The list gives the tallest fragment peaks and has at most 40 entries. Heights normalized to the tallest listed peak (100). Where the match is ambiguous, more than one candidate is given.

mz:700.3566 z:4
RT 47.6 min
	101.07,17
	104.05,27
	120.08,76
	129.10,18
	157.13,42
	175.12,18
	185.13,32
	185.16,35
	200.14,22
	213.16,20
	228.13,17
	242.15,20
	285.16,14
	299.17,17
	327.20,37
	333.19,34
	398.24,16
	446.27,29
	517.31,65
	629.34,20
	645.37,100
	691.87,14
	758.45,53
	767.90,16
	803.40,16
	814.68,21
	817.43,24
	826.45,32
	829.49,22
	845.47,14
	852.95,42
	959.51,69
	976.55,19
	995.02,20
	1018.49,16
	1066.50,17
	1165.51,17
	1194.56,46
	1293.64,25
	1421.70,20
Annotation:
| m/z | ion |
|---|---|
| 175.12 | y(1) |
| 333.19 | y(3) |
| 446.27 | y(4) |
| 517.31 | y(5) |
| 645.37 | y(6) |
| 758.45 | y(7) |
| 829.49 | y(8) |
| 1293.64 | y(25)^2+ |
| 213.16 | b(2) |
| 327.20 | b(3) |
| 185.16 | a(2) |
| 157.13 | LA-28 internal |
| 185.13 | LA internal |
| 200.14 | NL-28 internal |
| 228.13 | NL internal |
| 242.15 | LQ internal |
| 299.17 | NLA internal |
| 398.24 | VNLA internal |
| 101.07 | imm. Q |
| 104.05 | imm. M |
| 120.08 | imm. F |
Suggested sequence: LVNLAAGDGHPAEIMDMSFALQALSAR (fairly high)
Chemical formula: C121H196N34O38S2
Mass error: +2.9 ppm
Explained intensity: 61%
Bond coverage: 9 of 26
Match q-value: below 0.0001
Residues the ladder does not order: L1-V2, L4-F19, S25-A26

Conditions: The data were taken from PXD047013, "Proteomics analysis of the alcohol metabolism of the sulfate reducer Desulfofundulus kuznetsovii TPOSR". Sample organism: Desulfofundulus sp. TPOSR. The sample: strain: TPOSR (DSM 110707); genome: GCF_011393055.1; material: cells; treatment: lactate (20 mM) as electron donor; time: mid-exponential phase. Protein cleavage by trypsin. Measured on Orbitrap Exploris 480 (HCD).